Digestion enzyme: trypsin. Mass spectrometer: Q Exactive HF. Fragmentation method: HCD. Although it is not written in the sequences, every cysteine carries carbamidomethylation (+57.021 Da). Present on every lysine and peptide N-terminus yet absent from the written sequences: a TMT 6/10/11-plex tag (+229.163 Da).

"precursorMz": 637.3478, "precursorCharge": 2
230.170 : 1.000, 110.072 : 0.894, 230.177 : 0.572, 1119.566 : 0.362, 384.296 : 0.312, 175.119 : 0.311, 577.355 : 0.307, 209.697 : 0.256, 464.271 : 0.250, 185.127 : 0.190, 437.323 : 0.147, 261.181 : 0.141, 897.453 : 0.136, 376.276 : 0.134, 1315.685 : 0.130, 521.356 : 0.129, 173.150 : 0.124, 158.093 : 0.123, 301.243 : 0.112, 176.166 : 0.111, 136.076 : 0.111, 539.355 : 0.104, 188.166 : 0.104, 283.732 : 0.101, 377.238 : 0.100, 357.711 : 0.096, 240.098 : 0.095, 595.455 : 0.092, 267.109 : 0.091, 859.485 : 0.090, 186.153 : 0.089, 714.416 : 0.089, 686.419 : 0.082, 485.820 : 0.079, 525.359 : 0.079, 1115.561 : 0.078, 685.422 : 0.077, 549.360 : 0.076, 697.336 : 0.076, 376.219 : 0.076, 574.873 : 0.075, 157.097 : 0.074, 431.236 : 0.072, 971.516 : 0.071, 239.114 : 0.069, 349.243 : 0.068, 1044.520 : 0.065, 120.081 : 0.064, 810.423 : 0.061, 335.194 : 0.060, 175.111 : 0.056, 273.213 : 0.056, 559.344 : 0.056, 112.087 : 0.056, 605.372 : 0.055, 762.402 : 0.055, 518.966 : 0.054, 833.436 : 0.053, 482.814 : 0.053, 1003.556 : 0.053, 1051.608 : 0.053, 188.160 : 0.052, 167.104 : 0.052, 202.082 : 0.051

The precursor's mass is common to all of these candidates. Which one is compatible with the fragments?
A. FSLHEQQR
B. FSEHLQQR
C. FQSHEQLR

A, FSLHEQQR. The counts of b and y ions that match are 11 for A, 7 for B and 3 for C.

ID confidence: 0.99
Fragment matches: 175.119 y(1), 431.236 y(3), 697.336 y(5), 810.423 y(6), 897.453 y(7), 377.238 b(1), 464.271 b(2), 577.355 b(3), 714.416 b(4), 357.711 b(4)^2, 971.516 b(6), 158.093 y(1)-NH3, 559.344 b(3)-H2O, 349.243 a(1), 549.360 a(3), 686.419 a(4), 110.072 Imm-H, 112.087 Imm-R-NH3, 120.081 Imm-F, 230.170 tag ion